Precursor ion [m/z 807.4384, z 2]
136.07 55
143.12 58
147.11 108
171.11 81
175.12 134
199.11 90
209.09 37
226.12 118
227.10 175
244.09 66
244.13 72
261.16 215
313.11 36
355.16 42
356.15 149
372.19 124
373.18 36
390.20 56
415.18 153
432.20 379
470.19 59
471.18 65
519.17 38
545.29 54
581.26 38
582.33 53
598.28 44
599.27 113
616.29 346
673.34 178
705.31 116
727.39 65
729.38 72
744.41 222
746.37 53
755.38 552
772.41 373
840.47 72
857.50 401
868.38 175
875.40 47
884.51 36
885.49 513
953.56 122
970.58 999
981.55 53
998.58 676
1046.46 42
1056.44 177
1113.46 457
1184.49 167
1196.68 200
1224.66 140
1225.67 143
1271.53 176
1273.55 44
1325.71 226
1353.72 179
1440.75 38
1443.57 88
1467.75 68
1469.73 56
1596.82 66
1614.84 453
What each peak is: 147.11 -> y1, 261.16 -> y2, 390.20 -> y3, 616.29 -> y5, 729.38 -> y6, 673.34 -> b6, 772.41 -> b7, 885.49 -> b8, 998.58 -> b9, 1353.72 -> b12, 1467.75 -> b13, 244.13 -> y2-NH3, 372.19 -> y3-H2O, 598.28 -> y5-H2O, 1440.75 -> y13-NH3, 981.55 -> b9-NH3, 744.41 -> a7, 857.50 -> a8, 970.58 -> a9, 356.15 -> PEE internal, 470.19 -> PEEN internal
Candidate: RVGVTC[+57.0215]VILPEENK, probability 99%
PTMs: carbamidomethylation on C6; Formula: C69H120N20O22S; Theoretical neutral mass: 1612.8607 Da; Error: +1.0 ppm; Bonds covered: 7 of 13; Order not fixed by the main ion series: R1-C6, P10-E11

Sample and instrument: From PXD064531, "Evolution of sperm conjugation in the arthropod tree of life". The sample: organism: Cuerna striata; material: spermatostyles (pooled from several males); extract: SDS-PAGE gel slice, in-gel tryptic digest; fraction: gel slice 2. The proteins had been digested by trypsin. Instrument of acquisition: Orbitrap Fusion Lumos.